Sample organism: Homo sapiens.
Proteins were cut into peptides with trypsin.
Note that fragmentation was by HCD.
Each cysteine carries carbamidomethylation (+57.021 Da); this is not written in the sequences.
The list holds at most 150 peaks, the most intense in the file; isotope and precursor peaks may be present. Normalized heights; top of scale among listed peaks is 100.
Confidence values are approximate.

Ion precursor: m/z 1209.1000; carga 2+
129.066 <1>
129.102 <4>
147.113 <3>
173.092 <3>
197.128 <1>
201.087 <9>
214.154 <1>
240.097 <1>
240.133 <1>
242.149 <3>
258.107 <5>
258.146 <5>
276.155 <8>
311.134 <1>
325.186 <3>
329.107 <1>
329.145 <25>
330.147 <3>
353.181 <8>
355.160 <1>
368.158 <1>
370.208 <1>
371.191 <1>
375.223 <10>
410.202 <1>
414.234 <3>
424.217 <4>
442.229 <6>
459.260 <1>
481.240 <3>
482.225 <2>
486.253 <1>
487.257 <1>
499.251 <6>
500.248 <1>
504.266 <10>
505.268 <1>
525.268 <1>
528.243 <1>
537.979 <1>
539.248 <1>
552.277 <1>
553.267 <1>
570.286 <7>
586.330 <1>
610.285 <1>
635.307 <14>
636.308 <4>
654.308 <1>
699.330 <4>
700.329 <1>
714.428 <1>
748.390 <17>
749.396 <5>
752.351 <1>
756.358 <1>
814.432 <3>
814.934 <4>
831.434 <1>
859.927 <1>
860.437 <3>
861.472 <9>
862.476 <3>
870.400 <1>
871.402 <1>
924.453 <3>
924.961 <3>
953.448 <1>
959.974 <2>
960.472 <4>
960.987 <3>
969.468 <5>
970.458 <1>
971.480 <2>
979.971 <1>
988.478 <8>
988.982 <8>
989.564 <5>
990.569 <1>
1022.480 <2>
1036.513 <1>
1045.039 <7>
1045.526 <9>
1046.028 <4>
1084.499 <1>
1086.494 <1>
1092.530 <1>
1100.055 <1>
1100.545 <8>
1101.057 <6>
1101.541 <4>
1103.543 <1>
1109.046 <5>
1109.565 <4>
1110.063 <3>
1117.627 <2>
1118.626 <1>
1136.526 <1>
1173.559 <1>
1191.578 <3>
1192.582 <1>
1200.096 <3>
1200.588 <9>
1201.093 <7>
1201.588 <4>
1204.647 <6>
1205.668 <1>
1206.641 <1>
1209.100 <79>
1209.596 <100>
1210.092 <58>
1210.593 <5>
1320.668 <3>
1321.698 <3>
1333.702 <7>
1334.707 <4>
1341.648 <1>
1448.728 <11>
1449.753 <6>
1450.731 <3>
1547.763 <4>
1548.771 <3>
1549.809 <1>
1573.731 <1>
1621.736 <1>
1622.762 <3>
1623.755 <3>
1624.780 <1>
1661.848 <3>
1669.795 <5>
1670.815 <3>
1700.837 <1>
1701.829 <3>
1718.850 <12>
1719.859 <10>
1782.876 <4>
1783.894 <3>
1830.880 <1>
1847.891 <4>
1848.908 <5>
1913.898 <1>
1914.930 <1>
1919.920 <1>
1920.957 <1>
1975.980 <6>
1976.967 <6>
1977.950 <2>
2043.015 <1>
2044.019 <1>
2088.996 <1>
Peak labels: 147.113 y1 | 276.155 y2 | 375.223 y3 | 504.266 y4 | 635.307 y5 | 748.390 y6 | 861.472 y7 | 989.564 y8 | 1117.627 y9 | 1204.647 y10 | 1333.702 y11 | 1448.728 y12 | 1661.848 y14 | 831.434 y14++ | 1718.850 y15 | 859.927 y15++ | 1847.891 y16 | 924.453 y16++ | 959.974 y17++ | 1975.980 y18 | 988.478 y18++ | 1045.039 y19++ | 1109.046 y20++ | 1173.559 y21++ | 201.087 b2 | 329.145 b3 | 442.229 b4 | 499.251 b5 | 570.286 b6 | 699.330 b7 | 756.358 b8 | 870.400 b9 | 969.468 b10 | 1084.499 b11 | 1669.795 b16 | 1782.876 b17 | 1913.898 b18 | 129.102 y1-H2O | 258.146 y2-H2O | 486.253 y4-H2O | 1700.837 y15-H2O | 1701.829 y15-NH3 | 1830.880 y16-NH3 | 979.971 y18-NH3++ | 1036.513 y19-NH3++ | 1100.055 y20-H2O++ | 1100.545 y20-NH3++ | 311.134 b3-H2O | 424.217 b4-H2O | 481.240 b5-H2O | 482.225 b5-NH3 | 552.277 b6-H2O | 553.267 b6-NH3 | 173.092 a2 | 414.234 a4 | 1200.096 p-H2O++ | 1200.588 p-NH3++ | 1209.100 p++ | 129.066 internal GA | 214.154 internal QL-CO | 240.097 internal EQ-H2O | 242.149 internal QL | 258.107 internal EQ | 353.181 internal EQL-H2O | 370.208 internal QLGA | 371.191 internal EQL | 487.257 internal ILME | 330.147 b3 iso1 | 505.268 y4 iso1 | 636.308 y5 iso1 | 700.329 b7 iso1 | 749.396 y6 iso1 | 860.437 y15++ iso1 | 862.476 y7 iso1 | 871.402 b9 iso1 | 924.961 y16++ iso1 | 960.472 y17++ iso1 | 988.982 y18++ iso1 | 990.569 y8 iso1 | 1118.626 y9 iso1 | 1201.093 p-NH3++ iso1 | 1201.588 p-NH3++ iso2 | 1209.596 p++ iso1 | 1210.092 p++ iso2 | 1210.593 p++ iso3 | 1334.707 y11 iso1 | 1719.859 y15 iso1 | 1783.894 b17 iso1 | 1848.908 y16 iso1 | 1976.967 y18 iso1
Match: AEQLGAEGNVDESQKILMEVEK, probability 99%
Modified residues: none
Elemental formula: C101H169N27O39S
Calculated monoisotopic mass: 2416.1792 Da
Share of listed intensity explained: 84%
Organism: Homo sapiens
Precursor neutral mass: 2416.185 Da
Residues the ladder does not order: none